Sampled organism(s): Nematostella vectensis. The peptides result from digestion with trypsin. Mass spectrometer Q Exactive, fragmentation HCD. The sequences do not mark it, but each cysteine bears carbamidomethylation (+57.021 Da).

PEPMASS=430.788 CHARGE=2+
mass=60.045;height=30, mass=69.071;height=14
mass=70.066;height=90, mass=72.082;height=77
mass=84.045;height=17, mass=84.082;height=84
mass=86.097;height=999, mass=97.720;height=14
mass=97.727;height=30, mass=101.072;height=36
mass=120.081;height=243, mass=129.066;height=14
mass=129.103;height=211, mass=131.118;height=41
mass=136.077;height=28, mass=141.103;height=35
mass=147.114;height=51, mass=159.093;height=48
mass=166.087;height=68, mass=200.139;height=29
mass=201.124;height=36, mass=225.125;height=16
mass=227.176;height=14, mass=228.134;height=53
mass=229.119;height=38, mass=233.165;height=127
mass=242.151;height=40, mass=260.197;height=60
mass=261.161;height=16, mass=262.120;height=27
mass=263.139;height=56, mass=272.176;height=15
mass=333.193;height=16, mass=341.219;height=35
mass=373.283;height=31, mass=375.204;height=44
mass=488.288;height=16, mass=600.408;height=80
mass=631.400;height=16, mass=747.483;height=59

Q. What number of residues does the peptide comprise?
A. It has 7 residues.

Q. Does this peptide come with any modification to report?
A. The answer is no.

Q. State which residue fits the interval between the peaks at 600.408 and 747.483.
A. The spacing comes out at 147.075. That corresponds to phenylalanine (F), residue mass 147.068.

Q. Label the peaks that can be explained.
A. y1 at 147.114; y2 at 260.197; y3 at 373.283; y5 at 600.408; y6 at 747.483; b2 at 261.161; b3 at 375.204; b4 at 488.288; y1-H2O at 129.103; a2 at 233.165; internal NI-CO at 200.139; internal II at 227.176; internal NI at 228.134; internal FN at 262.120; internal NII at 341.219; immonium K-NH3 at 84.082; immonium L/I at 86.097; immonium F at 120.081

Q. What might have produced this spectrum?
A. LFNIILK (secure)

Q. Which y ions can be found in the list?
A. y1, y2, y3, y5 and y6.

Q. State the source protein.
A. Piwi1 (A0A286RTH9), residues 215 to 221; number of other genes with the same peptide: 1.

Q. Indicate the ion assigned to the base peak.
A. m/z 86.097: immonium L/I, the immonium ion of leucine or isoleucine.

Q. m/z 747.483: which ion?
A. The annotation at m/z 747.483 is y6, which stands for the last 6 residues (FNIILK), charge 1+.